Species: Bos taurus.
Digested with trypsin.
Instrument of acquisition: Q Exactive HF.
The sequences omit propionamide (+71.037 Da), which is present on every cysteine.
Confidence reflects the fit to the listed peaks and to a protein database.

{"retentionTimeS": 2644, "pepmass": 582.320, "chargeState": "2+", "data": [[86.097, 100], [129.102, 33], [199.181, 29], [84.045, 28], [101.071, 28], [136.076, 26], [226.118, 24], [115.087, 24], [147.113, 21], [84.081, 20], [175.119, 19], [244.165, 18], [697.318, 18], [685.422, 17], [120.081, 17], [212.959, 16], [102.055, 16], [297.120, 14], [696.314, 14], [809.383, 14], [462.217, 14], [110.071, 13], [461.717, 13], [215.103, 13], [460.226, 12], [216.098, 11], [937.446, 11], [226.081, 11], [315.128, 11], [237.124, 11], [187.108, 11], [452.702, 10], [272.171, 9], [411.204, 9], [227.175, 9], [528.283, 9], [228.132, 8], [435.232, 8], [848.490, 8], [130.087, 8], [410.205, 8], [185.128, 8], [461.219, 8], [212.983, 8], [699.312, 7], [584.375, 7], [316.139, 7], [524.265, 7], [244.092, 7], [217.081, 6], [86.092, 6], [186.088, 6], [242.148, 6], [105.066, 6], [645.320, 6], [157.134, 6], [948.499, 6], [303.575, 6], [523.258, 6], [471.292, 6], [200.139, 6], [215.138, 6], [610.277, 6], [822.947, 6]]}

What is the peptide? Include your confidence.
VDTYTLVQPK, 0.99

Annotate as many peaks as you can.
* 84.045 = immonium Q-NH3
* 84.081 = immonium K-NH3
* 86.097 = immonium L/I
* 101.071 = immonium Q
* 129.102 = y1-H2O
* 130.087 = y1-NH3
* 136.076 = immonium Y
* 147.113 = y1
* 187.108 = a2
* 215.103 = b2
* 244.165 = y2
* 471.292 = y4
* 524.265 = y9-NH3++
* 584.375 = y5
* 685.422 = y6
* 848.490 = y7

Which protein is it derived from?
NFX1-type zinc finger-containing protein 1 (ZNFX1, E1BN24), residues 317 to 326.

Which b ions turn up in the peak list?
b2.

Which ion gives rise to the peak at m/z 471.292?
The peak at m/z 471.292 is assigned to y4, which represents the last 4 residues (VQPK), charge 1+.

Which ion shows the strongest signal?
At m/z 86.097 the ion is immonium L/I, which denotes the immonium ion of leucine or isoleucine.